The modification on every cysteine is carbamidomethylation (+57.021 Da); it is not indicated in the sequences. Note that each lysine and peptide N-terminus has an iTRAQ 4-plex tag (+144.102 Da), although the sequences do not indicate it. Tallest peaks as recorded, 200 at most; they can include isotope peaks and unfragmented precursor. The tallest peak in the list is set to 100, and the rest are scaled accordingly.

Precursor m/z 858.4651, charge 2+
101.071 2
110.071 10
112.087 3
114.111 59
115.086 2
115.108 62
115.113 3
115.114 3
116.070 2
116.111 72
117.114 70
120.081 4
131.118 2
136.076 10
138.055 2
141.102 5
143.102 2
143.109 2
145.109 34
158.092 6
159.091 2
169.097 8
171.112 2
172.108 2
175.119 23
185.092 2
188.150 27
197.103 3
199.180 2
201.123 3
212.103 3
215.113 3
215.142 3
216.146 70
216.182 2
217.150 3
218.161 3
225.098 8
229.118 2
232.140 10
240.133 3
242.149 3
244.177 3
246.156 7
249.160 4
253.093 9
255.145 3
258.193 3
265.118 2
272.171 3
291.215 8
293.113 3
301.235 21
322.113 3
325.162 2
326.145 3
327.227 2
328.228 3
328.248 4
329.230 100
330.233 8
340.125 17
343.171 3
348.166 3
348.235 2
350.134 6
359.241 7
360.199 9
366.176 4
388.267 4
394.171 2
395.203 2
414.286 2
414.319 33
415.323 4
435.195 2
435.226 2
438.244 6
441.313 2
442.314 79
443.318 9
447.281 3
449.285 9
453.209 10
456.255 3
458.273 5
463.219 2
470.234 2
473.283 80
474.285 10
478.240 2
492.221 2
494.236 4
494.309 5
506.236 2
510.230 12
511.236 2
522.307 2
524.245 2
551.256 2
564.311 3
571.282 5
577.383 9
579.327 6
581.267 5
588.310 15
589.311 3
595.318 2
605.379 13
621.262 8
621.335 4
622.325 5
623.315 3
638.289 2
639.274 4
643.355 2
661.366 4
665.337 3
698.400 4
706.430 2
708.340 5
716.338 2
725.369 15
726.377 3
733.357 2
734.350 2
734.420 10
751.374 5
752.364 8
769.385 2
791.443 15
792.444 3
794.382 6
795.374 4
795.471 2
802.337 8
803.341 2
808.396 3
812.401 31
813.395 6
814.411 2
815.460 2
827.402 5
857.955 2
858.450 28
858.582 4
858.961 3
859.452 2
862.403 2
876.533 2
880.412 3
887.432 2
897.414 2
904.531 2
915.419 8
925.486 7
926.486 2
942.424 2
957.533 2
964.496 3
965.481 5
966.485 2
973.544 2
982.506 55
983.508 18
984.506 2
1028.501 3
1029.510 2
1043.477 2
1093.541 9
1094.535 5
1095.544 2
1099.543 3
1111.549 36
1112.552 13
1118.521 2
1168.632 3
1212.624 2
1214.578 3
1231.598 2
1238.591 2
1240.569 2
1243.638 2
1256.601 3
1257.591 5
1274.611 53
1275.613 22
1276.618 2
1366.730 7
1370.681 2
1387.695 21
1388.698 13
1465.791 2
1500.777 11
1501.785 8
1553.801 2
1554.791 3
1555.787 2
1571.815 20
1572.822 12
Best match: ALLYEGISHDLQGR, 0.99
Chemical formula: C73[13C]3H122N21[15N]O23; Calculated monoisotopic mass: 1714.9124 Da; Mass error: +1.9 ppm; Intensity explained: 77%; Bonds covered: 13 of 13; Protein match: Protein SPMIP1 (Spmip1, B9EJX3); Residues: 98-111; Species: Mus musculus; Order taken from the database: none
Marked peaks: imm. Q 101.071, imm. H 110.071, imm. R-NH3 112.087, reporter 114.111, reporter 115.108, reporter 115.113, reporter 115.114, reporter 116.111, reporter 117.114, imm. Y 136.076, tag ion 145.109, y1-NH3+ 158.092, int. GI 171.112, y1+ 175.119, a1+ 188.150, int. SH-CO 197.103, int. IS 201.123, y2-NH3+ 215.113, b1+ 216.146, b1+ M+1 217.150, int. SH 225.098, int. DL 229.118, y2+ 232.140, int. LQ 242.149, int. HD 253.093, int. YE-CO 265.118, int. YE 293.113, a2+ 301.235, int. SHD-H2O 322.113, b2+ 329.230, b2+ M+1 330.233, int. SHD 340.125, y3-NH3+ 343.171, int. YEG 350.134, y3+ 360.199, int. HDL 366.176, int. GISH 395.203, a3+ 414.319, a3+ M+1 415.323, b3+ 442.314, b3+ M+1 443.318, int. ISHD 453.209, y4-NH3+ 456.255, int. LYEG 463.219, y4+ 473.283, y4+ M+1 474.285, int. HDLQ 494.236, y5-NH3+ 571.282, a4+ 577.383, y5+ 588.310, y5+ M+1 589.311, b4+ 605.379, b10++ 622.325, a5+ 706.430, y6-NH3+ 708.340, y6+ 725.369, y6+ M+1 726.377, b5+ 734.420, b6+ 791.443, b6+ M+1 792.444, y7-NH3+ 795.374, y7+ 812.401, a7+ 876.533, b7+ 904.531, y8+ 925.486, y8+ M+1 926.486, y9-H2O+ 964.496, y9-NH3+ 965.481, y9-NH3+ M+1 966.485, b8-H2O+ 973.544, y9+ 982.506, y9+ M+1 983.508, y9+ M+2 984.506, y10-H2O+ 1093.541, y10-H2O+ M+1 1094.535, y10-H2O+ M+2 1095.544, y10+ 1111.549, y10+ M+1 1112.552, b10+ 1243.638, y11-H2O+ 1256.601, y11-NH3+ 1257.591, y11+ 1274.611, y11+ M+1 1275.613, y11+ M+2 1276.618, y12-NH3+ 1370.681, y12+ 1387.695, y12+ M+1 1388.698, y13+ 1500.777, y13+ M+1 1501.785

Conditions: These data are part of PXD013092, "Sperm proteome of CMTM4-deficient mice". Species: Mus musculus. Conditions of this sample: material: sperm; itraq mix: Cmtm4 knockout and wild type. Proteolysis: trypsin. The instrument was Q Exactive.